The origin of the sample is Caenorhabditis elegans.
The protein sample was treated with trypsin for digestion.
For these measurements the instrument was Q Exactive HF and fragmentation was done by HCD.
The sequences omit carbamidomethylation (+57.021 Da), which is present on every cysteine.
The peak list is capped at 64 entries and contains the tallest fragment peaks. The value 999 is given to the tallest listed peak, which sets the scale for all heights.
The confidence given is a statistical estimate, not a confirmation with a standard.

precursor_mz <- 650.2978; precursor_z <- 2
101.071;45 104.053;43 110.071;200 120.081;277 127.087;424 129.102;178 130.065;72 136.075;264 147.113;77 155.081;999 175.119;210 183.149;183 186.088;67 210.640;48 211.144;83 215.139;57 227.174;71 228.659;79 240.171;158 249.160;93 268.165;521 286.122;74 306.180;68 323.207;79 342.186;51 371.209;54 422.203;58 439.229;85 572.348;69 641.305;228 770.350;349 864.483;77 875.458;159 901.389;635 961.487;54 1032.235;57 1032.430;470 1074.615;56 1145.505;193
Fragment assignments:
175.12  y1
439.23  y3
641.31  y5
770.35  y6
901.39  y7
1032.43  y8
1145.51  y9
155.08  b2
268.17  b3
422.20  y3-NH3
127.09  a2
240.17  a3
183.15  int. PL-CO
211.14  int. PL
342.19  int. PLM
104.05  immonium M
136.08  immonium Y
Shortlist:
* GPLMMEMATYR (99%)
Theoretical neutral mass: 1298.5821 Da
Error: -0.8 ppm
Intensity explained: 71%
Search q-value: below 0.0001
Residues whose order the peaks leave open: G1-P2, M7-A8, T9-Y10